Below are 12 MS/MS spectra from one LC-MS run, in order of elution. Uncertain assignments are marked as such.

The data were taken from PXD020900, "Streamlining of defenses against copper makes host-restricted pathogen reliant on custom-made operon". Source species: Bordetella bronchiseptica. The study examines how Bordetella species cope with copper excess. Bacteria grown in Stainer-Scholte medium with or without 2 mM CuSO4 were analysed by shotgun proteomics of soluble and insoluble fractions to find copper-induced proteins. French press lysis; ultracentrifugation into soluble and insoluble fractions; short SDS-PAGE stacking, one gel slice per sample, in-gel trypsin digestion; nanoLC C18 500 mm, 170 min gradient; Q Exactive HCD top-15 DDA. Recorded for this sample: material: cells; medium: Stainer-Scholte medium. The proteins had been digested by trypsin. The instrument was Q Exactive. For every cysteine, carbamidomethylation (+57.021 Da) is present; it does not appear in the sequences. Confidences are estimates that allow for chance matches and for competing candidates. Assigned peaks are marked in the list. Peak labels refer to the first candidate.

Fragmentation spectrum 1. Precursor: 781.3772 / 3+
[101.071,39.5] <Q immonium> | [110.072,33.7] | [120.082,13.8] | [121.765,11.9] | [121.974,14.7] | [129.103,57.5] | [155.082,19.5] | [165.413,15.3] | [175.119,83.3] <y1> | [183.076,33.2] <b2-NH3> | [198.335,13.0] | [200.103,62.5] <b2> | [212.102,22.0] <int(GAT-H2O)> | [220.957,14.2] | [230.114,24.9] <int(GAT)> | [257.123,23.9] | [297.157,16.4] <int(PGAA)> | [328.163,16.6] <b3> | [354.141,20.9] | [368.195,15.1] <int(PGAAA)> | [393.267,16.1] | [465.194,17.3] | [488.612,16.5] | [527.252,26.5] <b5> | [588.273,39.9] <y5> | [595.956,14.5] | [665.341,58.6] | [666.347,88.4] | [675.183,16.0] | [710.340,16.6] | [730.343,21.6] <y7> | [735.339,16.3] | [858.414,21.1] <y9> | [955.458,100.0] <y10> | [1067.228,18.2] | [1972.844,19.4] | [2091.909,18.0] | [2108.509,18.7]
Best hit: AQQQAAGATTTQTQPGAAAPSNDR with an M+1 precursor [90%]
Formula: C93H153N33O38

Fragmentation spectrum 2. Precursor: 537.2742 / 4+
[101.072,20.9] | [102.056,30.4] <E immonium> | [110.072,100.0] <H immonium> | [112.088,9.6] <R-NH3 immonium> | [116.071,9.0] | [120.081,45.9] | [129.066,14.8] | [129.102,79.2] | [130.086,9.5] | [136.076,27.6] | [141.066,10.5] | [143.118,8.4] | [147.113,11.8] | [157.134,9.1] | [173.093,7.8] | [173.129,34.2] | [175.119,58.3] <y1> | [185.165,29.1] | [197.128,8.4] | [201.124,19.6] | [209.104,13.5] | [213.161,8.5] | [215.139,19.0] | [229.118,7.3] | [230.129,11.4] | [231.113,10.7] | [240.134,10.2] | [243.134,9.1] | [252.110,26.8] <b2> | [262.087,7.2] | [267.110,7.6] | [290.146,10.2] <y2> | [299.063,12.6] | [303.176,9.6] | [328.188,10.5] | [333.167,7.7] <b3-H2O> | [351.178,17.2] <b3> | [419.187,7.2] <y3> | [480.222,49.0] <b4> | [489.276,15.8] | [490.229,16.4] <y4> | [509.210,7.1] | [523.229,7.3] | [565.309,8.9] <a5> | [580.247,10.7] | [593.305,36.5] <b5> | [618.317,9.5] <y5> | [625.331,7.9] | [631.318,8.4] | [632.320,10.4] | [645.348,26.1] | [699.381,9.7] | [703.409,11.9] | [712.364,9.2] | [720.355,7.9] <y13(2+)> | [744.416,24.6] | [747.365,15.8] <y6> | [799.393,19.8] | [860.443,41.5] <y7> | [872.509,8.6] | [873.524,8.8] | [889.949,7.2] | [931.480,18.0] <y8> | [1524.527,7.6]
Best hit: HNVELIGANEHAIEKAEDR with an M+1 precursor [99%]
Formula: C90H145N29O32

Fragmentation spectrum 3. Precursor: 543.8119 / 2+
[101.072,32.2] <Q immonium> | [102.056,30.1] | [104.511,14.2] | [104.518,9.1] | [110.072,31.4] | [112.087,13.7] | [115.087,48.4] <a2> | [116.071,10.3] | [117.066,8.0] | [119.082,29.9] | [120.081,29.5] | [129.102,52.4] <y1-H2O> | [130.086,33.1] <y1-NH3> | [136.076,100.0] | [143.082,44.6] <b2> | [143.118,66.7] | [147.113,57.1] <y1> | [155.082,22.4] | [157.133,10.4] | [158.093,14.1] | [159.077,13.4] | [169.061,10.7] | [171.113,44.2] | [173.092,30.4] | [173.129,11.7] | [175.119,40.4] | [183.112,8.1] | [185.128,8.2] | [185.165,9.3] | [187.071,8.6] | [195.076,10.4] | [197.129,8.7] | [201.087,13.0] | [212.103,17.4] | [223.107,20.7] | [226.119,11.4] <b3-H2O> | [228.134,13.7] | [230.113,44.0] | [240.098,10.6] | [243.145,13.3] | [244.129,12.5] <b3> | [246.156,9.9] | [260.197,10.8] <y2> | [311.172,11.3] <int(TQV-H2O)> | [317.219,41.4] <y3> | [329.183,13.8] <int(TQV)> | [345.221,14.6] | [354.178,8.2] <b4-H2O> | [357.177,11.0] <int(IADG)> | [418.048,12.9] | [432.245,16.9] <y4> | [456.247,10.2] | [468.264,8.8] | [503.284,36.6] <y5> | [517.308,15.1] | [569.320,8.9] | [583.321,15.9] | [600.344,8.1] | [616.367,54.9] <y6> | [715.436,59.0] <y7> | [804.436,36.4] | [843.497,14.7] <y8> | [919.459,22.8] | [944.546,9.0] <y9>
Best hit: AATQVIADGIK [99%]
Formula: C47H83N13O16; Termini: one end was not made by the enzyme

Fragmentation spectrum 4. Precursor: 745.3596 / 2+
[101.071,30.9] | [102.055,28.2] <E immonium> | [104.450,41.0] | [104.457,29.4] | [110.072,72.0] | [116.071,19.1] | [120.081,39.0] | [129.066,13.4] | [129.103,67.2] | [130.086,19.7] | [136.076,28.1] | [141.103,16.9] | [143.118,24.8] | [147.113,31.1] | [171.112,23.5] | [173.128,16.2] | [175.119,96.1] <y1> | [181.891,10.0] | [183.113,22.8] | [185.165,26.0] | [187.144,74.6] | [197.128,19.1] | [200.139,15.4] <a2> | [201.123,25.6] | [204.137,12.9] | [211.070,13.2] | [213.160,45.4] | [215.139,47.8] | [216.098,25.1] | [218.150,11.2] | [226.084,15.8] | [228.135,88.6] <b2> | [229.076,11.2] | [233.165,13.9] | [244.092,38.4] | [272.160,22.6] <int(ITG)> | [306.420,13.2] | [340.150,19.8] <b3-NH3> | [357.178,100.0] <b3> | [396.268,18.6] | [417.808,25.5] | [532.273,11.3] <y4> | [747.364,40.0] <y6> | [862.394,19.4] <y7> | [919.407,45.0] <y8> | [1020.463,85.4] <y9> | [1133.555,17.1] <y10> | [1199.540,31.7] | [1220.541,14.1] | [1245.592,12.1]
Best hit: INEITGN[Deamidated]NTELDR [98%]
Formula: C60H100N18O26

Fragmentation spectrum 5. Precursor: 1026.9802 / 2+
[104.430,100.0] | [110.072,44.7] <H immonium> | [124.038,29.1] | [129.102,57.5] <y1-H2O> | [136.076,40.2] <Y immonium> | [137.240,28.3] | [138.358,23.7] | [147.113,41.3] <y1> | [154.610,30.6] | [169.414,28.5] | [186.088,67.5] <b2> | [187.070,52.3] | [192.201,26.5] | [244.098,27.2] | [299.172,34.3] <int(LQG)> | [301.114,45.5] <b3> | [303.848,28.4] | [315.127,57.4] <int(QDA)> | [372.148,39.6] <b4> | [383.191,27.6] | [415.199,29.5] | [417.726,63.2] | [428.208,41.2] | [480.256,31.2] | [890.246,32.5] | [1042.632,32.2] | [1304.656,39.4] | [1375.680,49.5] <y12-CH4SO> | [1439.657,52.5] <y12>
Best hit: GQDAAGIATLQGNHFNM[Oxidation]YK with an M+1 precursor [65%]

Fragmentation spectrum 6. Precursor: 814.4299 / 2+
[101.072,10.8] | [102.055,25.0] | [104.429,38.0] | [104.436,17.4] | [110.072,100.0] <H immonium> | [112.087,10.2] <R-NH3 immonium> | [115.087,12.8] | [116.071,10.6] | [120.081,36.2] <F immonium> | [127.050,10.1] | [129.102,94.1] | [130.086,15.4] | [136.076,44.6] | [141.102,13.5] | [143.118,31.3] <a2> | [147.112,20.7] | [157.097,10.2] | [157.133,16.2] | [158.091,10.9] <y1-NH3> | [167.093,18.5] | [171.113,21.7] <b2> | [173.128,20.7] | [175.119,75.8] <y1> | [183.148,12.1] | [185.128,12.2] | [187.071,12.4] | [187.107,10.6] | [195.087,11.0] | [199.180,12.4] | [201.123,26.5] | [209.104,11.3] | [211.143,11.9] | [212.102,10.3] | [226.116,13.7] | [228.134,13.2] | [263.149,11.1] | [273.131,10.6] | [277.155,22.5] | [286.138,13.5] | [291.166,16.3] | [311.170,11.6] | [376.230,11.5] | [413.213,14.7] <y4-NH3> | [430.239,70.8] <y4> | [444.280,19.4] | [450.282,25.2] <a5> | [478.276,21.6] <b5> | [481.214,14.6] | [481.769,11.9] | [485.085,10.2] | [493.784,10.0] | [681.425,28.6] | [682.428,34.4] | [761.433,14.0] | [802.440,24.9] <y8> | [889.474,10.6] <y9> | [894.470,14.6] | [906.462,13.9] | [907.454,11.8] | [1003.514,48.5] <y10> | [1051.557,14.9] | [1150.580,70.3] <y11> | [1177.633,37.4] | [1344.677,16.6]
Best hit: GILGHFNSGTTIPASR [99%]
Formula: C71H114N22O22; Termini: one end was not made by the enzyme

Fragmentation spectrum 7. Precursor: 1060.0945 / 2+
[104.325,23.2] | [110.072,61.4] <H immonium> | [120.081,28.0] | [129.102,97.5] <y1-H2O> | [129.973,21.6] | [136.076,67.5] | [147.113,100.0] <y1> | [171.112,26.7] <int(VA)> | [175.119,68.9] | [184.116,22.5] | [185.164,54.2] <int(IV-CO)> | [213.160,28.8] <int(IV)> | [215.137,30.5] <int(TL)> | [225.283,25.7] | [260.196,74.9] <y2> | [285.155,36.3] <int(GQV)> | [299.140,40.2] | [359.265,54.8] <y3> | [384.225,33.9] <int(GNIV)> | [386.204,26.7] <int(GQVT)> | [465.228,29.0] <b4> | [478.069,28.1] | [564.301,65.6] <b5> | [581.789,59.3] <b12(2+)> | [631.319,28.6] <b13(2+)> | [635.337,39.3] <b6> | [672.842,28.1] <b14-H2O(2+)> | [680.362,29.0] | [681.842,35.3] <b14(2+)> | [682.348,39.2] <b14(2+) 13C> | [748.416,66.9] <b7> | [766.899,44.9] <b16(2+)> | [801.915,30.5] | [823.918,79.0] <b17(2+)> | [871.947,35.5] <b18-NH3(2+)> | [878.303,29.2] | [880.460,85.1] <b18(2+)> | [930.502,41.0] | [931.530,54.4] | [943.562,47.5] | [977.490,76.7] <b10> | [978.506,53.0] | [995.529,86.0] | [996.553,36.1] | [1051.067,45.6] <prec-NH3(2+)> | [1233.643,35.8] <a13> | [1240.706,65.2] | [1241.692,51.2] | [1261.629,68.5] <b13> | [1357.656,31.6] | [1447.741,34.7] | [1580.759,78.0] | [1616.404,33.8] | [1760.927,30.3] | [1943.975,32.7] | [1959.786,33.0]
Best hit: RGNHVALGGDGQVTLGNIVIK with an M+1 precursor [99%]
Formula: C91H156N30O28

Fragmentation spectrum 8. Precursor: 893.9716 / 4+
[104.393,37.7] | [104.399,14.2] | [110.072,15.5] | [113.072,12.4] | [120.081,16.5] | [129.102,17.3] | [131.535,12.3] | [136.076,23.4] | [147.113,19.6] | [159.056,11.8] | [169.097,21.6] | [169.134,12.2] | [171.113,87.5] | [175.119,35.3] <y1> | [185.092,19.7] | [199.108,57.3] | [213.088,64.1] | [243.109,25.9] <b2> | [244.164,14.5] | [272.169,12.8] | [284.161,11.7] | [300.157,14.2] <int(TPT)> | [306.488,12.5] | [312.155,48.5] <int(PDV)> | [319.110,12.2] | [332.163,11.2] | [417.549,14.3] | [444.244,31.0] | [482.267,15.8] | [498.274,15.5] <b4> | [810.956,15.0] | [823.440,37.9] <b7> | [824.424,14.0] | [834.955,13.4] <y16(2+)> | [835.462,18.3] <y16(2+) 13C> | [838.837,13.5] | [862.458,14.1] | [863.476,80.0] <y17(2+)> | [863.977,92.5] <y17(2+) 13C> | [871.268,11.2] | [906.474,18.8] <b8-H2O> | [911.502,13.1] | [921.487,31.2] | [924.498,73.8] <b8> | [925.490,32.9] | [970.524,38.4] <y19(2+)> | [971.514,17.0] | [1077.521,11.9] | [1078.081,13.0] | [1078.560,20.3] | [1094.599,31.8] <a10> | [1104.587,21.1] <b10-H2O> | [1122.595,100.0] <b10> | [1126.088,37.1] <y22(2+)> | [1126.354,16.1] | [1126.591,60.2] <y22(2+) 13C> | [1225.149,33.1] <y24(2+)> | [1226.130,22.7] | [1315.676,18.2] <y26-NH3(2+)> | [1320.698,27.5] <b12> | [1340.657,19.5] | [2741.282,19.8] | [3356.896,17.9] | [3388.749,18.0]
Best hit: NQVRPVETPTPTPDVVDGPPSRPATPPASPQPIR with an M+2 precursor [85%]; or NQVRPVETPTPTPDVVDGPPSRPATPPASPQ[Deamidated]PIR with an M+1 precursor [5%]
Formula: C156H252N46O50

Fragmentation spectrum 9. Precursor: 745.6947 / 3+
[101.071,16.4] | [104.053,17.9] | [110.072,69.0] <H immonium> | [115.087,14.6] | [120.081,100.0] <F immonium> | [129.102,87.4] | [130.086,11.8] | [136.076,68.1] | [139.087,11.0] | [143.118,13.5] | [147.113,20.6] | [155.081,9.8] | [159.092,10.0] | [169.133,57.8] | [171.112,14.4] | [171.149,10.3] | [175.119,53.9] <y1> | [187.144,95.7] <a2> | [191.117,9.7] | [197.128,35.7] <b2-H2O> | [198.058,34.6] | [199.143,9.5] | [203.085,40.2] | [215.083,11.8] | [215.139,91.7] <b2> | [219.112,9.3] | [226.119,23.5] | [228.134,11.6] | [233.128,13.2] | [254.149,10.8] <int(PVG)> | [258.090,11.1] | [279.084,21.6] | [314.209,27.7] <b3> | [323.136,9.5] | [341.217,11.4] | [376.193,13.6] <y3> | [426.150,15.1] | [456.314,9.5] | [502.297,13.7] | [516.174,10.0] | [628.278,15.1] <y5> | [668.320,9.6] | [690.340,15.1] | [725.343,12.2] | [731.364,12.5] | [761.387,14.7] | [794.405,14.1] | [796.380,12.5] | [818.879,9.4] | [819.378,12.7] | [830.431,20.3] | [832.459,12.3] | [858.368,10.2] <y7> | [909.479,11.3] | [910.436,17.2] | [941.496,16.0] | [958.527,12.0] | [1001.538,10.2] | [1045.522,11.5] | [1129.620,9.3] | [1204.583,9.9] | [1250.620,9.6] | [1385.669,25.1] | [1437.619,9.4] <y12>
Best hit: TLVAPVGSAGFNFNTEHDNSR with an M+2 precursor [80%]

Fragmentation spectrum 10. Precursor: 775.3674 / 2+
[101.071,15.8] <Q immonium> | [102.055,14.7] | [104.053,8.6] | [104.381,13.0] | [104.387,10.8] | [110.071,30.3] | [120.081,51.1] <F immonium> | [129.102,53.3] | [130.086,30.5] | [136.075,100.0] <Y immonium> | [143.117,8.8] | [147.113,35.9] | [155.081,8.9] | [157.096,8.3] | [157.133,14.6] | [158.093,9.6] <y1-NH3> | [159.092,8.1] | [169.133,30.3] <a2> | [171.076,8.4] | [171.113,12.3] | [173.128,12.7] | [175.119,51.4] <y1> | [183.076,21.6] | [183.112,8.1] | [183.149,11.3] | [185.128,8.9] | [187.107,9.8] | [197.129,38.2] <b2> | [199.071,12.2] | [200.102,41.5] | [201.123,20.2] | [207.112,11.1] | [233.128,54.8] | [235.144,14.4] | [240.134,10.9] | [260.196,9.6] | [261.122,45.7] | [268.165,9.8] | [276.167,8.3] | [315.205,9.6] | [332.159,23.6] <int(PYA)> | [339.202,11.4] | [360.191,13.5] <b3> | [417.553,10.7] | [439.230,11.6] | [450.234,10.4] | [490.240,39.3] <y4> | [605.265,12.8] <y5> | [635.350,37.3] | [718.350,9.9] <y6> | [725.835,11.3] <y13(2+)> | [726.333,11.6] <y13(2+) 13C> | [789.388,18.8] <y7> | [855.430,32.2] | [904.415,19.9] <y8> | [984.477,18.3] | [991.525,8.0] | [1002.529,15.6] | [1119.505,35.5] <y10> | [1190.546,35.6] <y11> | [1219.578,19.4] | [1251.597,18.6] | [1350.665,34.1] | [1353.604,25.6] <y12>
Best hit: VPYASQDAIDFAD[Dehydrated]R [85%]
Formula: C69H100N18O23

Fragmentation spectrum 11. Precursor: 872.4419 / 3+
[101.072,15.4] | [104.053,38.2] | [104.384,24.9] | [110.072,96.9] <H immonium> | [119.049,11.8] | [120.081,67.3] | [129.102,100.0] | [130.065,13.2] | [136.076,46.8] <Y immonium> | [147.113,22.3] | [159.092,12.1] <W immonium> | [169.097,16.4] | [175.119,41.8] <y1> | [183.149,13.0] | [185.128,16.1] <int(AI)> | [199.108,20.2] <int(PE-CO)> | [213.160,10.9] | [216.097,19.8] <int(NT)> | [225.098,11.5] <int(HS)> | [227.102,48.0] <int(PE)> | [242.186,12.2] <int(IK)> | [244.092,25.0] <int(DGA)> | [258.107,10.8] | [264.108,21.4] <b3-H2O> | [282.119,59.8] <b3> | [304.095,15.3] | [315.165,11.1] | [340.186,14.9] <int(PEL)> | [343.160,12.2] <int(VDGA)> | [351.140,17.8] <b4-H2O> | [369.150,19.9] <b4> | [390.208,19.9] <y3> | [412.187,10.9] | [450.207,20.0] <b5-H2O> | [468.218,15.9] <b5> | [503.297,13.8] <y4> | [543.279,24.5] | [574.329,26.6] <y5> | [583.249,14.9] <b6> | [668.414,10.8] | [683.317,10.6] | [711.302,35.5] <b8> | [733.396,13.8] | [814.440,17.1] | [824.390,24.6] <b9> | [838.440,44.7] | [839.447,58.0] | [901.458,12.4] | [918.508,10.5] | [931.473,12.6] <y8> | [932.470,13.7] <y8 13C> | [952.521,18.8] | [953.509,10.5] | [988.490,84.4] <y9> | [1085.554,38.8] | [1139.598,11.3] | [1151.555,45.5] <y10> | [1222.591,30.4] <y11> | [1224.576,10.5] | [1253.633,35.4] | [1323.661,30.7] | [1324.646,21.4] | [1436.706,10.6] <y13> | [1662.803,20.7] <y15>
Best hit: SGHSVDGAIKPELTAYGGNWAINTR with an M+1 precursor [99%]
Formula: C114H176N34O37

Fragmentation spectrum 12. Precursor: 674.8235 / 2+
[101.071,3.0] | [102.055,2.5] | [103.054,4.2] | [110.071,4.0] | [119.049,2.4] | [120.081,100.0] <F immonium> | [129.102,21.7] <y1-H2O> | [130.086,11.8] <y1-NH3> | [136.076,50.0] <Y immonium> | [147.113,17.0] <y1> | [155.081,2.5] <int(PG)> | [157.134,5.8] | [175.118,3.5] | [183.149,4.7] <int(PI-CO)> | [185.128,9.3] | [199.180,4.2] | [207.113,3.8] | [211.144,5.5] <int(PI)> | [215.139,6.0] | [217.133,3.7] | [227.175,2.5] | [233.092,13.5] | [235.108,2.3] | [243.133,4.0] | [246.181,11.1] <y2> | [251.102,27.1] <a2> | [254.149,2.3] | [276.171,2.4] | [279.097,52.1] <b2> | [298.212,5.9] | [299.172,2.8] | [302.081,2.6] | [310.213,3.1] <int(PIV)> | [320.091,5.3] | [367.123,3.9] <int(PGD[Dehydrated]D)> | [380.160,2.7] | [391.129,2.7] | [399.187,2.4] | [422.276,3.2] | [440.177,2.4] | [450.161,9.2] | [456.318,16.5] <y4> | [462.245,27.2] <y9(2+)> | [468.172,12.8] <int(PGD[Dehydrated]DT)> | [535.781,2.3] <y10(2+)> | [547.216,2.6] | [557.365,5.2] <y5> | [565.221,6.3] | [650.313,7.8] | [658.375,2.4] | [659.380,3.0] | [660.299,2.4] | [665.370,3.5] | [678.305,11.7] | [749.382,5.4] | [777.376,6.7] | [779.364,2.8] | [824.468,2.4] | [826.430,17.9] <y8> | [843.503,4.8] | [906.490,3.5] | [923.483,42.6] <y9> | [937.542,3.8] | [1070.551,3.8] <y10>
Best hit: YDFPGD[Dehydrated]DTPIVK [45%]; or YDFPGDD[Dehydrated]TPIVK [45%]